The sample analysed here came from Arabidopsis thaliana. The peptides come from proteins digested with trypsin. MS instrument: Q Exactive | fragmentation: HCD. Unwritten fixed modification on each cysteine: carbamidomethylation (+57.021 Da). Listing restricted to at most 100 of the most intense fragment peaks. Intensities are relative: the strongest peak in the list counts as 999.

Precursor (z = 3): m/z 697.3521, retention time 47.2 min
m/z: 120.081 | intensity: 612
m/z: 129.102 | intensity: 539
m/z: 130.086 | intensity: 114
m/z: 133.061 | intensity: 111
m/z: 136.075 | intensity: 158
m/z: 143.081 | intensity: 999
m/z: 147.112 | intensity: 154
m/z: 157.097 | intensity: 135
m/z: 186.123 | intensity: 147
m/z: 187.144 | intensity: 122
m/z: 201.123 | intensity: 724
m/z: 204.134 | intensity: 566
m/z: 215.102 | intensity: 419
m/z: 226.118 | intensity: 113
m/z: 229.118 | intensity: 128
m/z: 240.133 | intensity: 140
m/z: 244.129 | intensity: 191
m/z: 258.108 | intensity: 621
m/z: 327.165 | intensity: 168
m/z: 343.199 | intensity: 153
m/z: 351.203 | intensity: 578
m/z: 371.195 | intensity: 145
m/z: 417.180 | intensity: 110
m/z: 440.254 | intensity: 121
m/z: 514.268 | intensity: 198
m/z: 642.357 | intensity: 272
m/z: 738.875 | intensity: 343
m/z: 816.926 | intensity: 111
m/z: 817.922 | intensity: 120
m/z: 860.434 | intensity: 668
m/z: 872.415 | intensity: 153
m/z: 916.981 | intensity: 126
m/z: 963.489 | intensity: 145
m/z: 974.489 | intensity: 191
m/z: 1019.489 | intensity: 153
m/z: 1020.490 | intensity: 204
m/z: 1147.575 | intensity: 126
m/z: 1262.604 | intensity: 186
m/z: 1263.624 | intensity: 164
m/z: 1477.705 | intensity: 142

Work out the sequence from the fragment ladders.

Neutral precursor mass: 2089.034 Da, from m/z 697.3521 at charge 3+.

The y series is read from the C-terminus and starts from water plus a proton (19.018):
y1 147.112: +128.094 = K
y2 204.134: +57.022 = G
y3 351.203: +147.069 = F
y4 514.268: +163.065 = Y
y5 642.357: +128.089 = K
y7 872.415: +230.058 = tentatively D + D
y8 1019.489: +147.074 = F
y9 1147.575: +128.086 = K
y10 1262.604: +115.029 = D
From the last y ion up to MH+: 827.44 = an unread stretch

Starting from a proton (1.007), the b series reads from the N-terminus:
b(n) 143.081: +142.074 = tentatively A + A
b(n) 258.108: +115.027 = D
b(n) 371.195: +113.087 = L/I

From b 371.195, y 1262.604 and the neutral mass: 457.25 = an unread stretch

Putting the steps together: {142.074}DL{457.25}DKF{230.058}KYFGK. This is not a full sequence. Leu and Ile weigh the same, so both are written L.

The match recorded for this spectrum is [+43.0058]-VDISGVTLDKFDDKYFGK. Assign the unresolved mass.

142.074 = [+43.0058]-V (calculated 142.074)
457.25 = SGVTL (calculated 457.254)
230.058 = DD (calculated 230.054)
The whole peptide comes to 2089.037 Da, against 2089.034 measured.

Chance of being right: 0.85
Peak labels: 147.112 = y1, 204.134 = y2, 351.203 = y3, 514.268 = y4, 642.357 = y5, 872.415 = y7, 1019.489 = y8, 1147.575 = y9, 1262.604 = y10, 738.875 = y12 2+, 816.926 = y14 2+, 860.434 = y15 2+, 916.981 = y16 2+, 974.489 = y17 2+, 143.081 = b1, 258.108 = b2, 371.195 = b3, 129.102 = y1-H2O, 130.086 = y1-NH3, 186.123 = y2-H2O, 343.199 = a3, 157.097 = int(GV), 201.123 = int(IS), 229.118 = int(DI), 244.129 = int(DK), 120.081 = Imm-F, 136.075 = Imm-Y